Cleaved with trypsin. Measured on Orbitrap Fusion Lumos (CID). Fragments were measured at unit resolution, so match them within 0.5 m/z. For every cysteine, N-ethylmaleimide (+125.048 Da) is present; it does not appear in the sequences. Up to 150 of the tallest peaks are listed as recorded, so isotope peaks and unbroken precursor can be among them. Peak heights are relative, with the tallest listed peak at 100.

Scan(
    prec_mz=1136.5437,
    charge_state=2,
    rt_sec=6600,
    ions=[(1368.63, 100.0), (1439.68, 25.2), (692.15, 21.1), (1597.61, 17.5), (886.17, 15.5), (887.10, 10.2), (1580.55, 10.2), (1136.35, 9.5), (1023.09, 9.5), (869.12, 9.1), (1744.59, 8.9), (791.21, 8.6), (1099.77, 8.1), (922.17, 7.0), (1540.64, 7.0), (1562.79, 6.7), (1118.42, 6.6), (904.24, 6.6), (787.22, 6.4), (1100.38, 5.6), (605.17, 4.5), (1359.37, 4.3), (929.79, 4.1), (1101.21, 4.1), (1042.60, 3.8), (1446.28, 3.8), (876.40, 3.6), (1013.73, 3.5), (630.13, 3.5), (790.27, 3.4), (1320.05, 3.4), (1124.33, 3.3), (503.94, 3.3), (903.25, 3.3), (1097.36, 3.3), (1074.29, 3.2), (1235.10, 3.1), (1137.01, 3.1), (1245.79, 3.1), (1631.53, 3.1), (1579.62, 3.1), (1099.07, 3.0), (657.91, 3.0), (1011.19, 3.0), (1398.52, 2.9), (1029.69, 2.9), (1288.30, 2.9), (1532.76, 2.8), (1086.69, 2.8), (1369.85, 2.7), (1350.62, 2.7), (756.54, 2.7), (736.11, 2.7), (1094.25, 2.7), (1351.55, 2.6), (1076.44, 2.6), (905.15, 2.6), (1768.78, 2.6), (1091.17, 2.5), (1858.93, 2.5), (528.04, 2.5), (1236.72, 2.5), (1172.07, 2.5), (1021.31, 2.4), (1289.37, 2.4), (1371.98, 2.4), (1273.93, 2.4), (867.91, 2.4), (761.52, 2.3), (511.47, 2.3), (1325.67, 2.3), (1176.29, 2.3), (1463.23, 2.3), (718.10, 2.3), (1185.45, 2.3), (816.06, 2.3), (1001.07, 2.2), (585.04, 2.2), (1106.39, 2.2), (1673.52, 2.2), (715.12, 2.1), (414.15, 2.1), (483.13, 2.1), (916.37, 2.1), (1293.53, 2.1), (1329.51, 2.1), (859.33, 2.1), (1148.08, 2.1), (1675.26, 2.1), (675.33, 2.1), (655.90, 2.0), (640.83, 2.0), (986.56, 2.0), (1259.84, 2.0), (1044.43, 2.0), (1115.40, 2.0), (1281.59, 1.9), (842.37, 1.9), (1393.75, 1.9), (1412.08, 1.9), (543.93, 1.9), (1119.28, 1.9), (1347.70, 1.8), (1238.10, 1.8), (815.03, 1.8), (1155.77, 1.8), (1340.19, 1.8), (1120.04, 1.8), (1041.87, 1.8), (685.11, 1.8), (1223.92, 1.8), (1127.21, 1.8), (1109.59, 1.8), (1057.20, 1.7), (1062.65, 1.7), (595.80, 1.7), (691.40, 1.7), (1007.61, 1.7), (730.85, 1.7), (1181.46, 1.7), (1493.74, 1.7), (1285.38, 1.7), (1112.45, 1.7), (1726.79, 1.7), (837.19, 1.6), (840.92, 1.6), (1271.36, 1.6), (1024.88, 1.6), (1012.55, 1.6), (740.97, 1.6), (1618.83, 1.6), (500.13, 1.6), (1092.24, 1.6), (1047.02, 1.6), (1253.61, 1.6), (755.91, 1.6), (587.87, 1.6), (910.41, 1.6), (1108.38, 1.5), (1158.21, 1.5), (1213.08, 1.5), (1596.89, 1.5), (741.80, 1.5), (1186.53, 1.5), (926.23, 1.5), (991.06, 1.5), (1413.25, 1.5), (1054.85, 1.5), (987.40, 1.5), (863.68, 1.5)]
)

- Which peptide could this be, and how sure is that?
  IGGWNFGTAPFTTMVSTSQNR, probability 99%

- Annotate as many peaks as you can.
  503.94 y4; 605.17 y5; 692.15 y6; 791.21 y7; 922.17 y8; 1124.33 y10; 1368.63 y12; 1439.68 y13; 1540.64 y14; 1597.61 y15; 1744.59 y16; 414.15 b4; 528.04 b5; 1580.55 b15; 1768.78 b17; 1106.39 y10-H2O; 1579.62 y15-H2O; 715.12 b7-NH3; 816.06 b8-NH3; 886.17 b9-H2O; 876.40 a9; 1023.09 y18++ or y9